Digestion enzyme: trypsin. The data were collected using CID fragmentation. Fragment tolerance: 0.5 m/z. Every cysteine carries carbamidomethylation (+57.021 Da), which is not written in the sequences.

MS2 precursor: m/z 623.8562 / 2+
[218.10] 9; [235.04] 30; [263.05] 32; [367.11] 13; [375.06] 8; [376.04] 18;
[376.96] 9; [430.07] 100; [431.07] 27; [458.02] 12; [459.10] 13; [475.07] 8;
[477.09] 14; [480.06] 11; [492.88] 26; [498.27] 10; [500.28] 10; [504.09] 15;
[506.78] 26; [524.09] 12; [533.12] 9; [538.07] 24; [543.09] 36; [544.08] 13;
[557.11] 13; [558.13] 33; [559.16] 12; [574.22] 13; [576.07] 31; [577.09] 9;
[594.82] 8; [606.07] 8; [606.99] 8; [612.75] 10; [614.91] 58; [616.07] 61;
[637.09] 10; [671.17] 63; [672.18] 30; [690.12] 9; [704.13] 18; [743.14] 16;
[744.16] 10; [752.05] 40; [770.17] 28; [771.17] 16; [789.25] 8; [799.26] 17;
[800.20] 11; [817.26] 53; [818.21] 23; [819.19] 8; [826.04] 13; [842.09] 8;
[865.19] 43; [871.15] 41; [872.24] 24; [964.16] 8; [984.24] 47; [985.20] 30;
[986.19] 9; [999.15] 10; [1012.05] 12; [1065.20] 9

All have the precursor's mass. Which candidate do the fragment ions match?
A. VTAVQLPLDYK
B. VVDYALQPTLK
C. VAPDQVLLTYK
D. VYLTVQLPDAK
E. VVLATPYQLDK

Answer: D
Compare the matched b and y ions: 5 for A, 5 for B, 3 for C, 15 for D and 5 for E.

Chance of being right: 0.99
Labelled peaks:
* 430.07 = y4
* 671.17 = y6
* 614.91 = p-H2O 2+
* 817.26 = b7
* 984.24 = y9
* 871.15 = y8
* 543.09 = y5
* 558.13 = b5-H2O
* 263.05 = b2
* 576.07 = b5
* 235.04 = a2
* 672.18 = y6 13C
* 985.20 = y9 13C
* 770.17 = y7
* 431.07 = y4 13C
* 492.88 = y9 2+
* 872.24 = y8 13C
* 818.21 = b7 13C
* 376.04 = b3
* 704.13 = b6
* 799.26 = b7-H2O
* 771.17 = y7 13C
* 477.09 = b4
* 574.22 = y10 2+
* 459.10 = b4-H2O
* 544.08 = y5 13C
* 559.16 = b5-H2O 13C
* 218.10 = y2
* 577.09 = b5 13C